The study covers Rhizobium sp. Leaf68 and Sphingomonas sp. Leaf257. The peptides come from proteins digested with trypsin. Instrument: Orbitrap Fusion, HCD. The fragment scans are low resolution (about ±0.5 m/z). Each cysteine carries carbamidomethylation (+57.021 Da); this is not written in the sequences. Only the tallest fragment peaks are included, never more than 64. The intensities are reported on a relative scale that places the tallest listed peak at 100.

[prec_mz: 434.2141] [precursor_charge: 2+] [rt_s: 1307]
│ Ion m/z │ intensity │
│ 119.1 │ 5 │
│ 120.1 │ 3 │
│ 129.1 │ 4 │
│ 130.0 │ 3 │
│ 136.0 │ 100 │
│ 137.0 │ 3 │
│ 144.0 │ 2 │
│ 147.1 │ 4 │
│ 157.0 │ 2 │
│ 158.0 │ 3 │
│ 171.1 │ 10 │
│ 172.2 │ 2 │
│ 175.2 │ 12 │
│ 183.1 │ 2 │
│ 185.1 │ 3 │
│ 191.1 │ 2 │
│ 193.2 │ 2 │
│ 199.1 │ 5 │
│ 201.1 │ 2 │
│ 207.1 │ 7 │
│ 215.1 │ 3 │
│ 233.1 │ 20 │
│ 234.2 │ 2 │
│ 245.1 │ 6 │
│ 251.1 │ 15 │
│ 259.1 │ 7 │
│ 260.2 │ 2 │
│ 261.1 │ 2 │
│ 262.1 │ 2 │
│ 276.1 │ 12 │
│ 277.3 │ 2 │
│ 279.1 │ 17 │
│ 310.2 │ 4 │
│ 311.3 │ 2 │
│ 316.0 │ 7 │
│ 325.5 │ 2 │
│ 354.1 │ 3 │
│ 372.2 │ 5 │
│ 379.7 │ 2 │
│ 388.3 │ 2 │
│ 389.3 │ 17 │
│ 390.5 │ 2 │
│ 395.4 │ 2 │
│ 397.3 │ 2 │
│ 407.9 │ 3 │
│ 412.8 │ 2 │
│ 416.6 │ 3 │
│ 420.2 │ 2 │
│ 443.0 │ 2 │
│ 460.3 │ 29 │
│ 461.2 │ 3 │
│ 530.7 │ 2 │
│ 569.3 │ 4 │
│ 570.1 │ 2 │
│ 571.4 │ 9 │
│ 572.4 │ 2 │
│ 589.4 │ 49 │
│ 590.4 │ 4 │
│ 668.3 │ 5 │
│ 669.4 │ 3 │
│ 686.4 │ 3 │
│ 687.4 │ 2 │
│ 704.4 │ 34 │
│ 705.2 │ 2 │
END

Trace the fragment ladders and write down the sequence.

Precursor (2+) at m/z 434.2141: neutral mass 866.414 Da.

The y series is read from the C-terminus and starts from water plus a proton (19.018):
y1 175.2: +156.2 = R
y2 276.1: +100.9 = T
y3 389.3: +113.2 = L/I
y4 460.3: +71.0 = A
y5 589.4: +129.1 = E
y6 704.4: +115.0 = D
From: last y ion; to: whole peptide (MH+); difference: 163.0 = Y

The peptide matched here is YDEALTR; its mass is calculated as 866.413 Da. Telling L from I takes more than these masses.

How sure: firm, 99%
Marked peaks: 175.2 -> y1, 251.1 -> a2, 259.1 -> y2-NH3, 276.1 -> y2, 279.1 -> b2, 372.2 -> y3-NH3, 389.3 -> y3, 390.5 -> y3 13C, 460.3 -> y4, 571.4 -> y5-H2O, 589.4 -> y5, 590.4 -> y5 13C, 686.4 -> y6-H2O, 704.4 -> y6, 705.2 -> y6 13C